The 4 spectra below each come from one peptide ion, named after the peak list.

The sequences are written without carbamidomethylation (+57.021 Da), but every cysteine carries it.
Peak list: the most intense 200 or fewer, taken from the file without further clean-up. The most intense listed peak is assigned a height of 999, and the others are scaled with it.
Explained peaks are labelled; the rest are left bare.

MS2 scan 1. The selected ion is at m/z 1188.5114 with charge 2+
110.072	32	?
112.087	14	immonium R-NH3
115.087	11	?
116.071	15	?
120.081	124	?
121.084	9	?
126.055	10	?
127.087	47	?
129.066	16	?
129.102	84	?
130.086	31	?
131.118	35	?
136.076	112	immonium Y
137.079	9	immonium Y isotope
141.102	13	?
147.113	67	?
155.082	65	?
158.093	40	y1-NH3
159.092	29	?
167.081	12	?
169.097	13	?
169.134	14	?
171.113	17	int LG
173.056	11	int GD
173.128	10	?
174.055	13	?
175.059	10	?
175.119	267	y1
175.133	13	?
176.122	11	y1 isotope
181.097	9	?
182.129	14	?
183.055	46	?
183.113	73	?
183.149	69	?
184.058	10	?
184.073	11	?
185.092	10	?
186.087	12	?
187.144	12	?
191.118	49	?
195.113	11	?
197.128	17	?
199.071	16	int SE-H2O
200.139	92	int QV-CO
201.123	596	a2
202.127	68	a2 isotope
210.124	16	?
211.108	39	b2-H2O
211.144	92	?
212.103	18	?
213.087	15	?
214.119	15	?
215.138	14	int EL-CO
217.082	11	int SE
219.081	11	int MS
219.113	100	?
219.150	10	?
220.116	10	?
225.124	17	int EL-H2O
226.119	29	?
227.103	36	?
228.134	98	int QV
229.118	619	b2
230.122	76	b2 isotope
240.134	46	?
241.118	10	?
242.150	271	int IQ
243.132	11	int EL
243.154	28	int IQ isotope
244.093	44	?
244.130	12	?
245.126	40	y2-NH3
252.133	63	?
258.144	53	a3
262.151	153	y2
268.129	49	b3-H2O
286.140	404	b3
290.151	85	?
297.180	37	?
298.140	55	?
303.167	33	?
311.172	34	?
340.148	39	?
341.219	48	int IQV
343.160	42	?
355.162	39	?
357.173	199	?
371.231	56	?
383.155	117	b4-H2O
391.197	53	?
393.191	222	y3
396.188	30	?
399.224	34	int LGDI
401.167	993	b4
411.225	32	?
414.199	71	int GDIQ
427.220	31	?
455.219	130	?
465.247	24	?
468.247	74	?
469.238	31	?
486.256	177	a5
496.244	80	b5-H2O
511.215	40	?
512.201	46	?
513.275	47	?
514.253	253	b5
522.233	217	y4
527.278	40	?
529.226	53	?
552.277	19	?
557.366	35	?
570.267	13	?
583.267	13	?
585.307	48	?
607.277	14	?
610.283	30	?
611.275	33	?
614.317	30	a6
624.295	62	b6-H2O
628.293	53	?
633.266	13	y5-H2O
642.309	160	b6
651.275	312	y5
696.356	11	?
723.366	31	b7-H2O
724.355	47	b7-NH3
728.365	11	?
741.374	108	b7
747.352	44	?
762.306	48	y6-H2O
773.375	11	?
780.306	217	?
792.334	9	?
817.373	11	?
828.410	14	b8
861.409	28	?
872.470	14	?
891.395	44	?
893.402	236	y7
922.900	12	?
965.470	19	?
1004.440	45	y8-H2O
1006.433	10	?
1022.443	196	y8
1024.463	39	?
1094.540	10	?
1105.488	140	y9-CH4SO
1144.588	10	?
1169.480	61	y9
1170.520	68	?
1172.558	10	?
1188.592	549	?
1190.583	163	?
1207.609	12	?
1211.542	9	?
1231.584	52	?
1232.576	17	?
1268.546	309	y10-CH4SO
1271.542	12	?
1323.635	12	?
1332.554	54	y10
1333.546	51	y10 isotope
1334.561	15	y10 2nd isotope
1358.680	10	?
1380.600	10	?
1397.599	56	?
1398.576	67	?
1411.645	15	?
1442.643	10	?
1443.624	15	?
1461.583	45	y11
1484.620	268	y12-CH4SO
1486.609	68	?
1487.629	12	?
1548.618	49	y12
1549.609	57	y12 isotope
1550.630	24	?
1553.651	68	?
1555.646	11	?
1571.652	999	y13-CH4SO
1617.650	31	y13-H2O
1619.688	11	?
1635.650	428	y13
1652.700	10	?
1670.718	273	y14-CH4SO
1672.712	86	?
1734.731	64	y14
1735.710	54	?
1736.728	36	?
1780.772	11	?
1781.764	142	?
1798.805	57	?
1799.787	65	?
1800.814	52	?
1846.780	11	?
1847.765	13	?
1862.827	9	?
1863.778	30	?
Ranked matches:
1. DLGDIQVSSEYM[Oxidation]ELEEEMSR (99%)

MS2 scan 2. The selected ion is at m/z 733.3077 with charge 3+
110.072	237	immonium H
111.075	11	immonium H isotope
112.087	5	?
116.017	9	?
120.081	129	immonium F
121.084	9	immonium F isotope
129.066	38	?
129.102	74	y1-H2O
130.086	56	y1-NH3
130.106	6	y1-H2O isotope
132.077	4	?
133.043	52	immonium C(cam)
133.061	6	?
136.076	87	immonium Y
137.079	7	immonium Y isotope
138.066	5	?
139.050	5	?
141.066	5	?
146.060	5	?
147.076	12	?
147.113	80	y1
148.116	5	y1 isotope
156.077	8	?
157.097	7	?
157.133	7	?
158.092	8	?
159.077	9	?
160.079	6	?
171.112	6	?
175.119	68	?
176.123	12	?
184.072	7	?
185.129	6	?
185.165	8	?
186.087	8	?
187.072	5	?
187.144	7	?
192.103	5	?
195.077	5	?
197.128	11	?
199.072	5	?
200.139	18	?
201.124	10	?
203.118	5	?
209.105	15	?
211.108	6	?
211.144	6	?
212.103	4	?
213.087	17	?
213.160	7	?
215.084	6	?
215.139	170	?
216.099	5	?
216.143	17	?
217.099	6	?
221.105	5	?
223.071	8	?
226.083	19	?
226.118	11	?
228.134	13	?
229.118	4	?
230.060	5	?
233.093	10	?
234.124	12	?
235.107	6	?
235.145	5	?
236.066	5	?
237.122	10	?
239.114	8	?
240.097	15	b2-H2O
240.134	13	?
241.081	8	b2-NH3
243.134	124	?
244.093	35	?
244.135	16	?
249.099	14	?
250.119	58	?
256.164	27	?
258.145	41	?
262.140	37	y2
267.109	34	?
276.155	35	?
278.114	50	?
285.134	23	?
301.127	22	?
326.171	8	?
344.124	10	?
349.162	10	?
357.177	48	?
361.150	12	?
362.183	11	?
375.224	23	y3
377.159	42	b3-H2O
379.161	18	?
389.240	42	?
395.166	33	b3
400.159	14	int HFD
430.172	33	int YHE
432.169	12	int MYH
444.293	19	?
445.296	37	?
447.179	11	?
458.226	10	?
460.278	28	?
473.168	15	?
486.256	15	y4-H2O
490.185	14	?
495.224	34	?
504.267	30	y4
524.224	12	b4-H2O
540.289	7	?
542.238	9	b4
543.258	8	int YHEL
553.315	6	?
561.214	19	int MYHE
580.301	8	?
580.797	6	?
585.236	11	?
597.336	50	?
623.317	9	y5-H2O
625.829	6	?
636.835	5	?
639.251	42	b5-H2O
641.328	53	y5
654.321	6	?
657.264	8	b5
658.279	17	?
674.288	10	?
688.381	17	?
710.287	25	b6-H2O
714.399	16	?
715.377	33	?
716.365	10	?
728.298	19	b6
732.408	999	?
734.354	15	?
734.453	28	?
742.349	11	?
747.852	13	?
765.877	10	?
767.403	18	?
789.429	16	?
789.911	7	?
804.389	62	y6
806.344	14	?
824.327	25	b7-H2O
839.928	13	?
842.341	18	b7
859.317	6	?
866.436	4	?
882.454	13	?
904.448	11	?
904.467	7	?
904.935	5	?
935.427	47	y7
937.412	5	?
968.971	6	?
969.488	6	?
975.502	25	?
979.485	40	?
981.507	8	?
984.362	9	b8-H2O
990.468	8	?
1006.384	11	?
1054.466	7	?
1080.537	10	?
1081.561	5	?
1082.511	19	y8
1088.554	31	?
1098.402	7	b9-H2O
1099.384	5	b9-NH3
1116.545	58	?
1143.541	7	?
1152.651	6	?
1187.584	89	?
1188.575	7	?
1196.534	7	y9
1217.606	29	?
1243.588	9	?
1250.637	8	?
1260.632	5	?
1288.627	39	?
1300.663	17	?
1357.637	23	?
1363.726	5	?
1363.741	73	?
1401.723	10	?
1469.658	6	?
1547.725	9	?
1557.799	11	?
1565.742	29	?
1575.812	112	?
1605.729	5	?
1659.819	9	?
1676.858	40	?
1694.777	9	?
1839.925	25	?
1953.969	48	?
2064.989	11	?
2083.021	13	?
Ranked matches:
1. EQHFDANCNFMYHELDK (99%)

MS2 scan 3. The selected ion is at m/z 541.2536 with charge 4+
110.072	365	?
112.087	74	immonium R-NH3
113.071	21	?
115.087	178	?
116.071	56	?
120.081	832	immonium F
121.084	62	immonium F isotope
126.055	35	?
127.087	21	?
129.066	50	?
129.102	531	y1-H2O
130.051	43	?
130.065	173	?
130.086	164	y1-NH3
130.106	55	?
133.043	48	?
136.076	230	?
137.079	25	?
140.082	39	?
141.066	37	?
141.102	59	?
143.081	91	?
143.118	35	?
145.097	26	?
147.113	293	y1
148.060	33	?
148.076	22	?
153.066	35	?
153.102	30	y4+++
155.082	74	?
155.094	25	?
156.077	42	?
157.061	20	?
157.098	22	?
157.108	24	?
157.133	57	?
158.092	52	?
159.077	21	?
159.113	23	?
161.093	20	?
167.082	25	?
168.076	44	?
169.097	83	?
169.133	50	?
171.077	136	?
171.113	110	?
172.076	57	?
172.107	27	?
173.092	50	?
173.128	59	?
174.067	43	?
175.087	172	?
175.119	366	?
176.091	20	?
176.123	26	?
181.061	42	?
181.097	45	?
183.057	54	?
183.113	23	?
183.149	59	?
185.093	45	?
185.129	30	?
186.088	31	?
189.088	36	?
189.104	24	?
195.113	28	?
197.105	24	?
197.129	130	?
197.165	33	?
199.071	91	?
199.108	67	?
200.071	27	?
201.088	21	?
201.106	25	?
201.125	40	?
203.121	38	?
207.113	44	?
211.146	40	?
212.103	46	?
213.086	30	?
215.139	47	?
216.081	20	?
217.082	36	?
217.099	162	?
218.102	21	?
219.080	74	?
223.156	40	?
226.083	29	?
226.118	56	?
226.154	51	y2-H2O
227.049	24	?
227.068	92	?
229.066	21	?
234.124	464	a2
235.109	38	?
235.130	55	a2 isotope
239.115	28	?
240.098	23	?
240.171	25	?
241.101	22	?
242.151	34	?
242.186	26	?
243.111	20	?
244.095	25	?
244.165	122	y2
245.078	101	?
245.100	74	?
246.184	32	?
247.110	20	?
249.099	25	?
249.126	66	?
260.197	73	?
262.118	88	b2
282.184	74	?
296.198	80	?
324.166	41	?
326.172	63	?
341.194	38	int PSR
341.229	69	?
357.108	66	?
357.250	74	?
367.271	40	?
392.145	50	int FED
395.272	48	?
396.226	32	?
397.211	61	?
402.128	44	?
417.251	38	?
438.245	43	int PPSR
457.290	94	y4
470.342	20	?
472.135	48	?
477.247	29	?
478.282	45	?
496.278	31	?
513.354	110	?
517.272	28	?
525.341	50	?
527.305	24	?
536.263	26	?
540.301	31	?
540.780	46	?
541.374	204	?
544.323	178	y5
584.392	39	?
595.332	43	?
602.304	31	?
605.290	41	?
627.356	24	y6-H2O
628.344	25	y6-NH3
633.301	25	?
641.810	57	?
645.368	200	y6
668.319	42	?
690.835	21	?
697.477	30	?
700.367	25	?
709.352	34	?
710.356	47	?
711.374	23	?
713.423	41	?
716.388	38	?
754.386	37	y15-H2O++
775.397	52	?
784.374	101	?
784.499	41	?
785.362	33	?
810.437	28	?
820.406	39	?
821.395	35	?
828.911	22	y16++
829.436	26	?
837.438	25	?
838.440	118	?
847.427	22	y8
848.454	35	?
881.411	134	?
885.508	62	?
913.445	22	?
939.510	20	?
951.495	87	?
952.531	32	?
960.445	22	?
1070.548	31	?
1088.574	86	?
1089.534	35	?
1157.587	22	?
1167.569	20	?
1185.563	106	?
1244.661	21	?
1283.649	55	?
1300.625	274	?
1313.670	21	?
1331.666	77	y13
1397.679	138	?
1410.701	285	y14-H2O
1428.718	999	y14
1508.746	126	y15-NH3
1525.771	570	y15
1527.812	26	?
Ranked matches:
1. NFEDMPPSRPGSSDTSGRPK (90%)

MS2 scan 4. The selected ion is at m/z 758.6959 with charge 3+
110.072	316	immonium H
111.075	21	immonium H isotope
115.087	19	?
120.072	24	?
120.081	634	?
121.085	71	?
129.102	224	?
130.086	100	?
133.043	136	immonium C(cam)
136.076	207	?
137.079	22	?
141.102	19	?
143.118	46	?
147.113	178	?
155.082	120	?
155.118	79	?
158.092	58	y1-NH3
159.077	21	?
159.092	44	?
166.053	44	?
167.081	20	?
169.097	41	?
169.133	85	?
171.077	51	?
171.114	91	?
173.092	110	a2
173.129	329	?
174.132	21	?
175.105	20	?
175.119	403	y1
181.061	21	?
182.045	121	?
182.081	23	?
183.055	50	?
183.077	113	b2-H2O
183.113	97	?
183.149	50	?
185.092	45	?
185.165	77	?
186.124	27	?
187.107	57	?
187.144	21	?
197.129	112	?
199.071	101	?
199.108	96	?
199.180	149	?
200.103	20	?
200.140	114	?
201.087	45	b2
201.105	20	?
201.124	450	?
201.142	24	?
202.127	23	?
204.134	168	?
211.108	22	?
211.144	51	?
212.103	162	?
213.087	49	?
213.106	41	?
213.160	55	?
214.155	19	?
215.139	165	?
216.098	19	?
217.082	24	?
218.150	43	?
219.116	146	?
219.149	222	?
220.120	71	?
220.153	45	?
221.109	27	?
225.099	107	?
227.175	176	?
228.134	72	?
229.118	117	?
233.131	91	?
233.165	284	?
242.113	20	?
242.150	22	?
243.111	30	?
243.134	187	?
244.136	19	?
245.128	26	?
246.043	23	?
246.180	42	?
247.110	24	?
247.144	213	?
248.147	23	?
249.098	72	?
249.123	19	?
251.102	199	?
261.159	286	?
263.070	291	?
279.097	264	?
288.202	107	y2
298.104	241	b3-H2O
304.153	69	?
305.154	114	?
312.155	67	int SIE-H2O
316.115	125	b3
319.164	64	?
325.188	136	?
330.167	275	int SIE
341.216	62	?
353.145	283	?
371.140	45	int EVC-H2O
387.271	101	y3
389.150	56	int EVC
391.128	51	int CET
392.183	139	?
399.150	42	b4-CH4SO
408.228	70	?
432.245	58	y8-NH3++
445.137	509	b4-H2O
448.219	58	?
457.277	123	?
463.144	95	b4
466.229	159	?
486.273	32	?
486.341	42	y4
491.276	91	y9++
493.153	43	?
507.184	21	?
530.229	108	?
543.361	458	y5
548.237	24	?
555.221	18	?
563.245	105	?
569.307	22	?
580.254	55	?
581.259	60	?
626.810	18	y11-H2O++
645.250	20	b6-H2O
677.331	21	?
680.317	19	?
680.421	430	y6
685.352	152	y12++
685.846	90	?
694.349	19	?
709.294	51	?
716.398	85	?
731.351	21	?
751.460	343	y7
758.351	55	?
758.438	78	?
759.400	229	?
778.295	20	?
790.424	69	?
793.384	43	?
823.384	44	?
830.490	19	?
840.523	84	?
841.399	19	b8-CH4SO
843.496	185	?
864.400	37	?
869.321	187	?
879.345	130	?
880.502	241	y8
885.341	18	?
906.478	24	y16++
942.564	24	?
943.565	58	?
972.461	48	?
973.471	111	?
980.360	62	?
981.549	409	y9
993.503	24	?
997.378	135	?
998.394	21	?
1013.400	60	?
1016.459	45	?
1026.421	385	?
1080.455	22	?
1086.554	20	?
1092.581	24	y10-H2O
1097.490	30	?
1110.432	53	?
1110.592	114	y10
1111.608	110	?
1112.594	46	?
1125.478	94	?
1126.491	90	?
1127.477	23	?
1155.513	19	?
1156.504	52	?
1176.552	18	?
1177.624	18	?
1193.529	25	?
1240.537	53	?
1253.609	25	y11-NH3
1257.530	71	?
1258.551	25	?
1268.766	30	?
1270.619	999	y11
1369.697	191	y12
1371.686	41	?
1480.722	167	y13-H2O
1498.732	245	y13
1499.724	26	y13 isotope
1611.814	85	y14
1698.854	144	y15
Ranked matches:
1. EADM[Oxidation]ISIEVCETEAHGVVLR (99%)

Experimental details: The study's record names Spodoptera frugiperda and Trichoplusia ni. Digestion protease: trypsin. Fragments with a clear isotope pattern were recalculated as singly charged ions.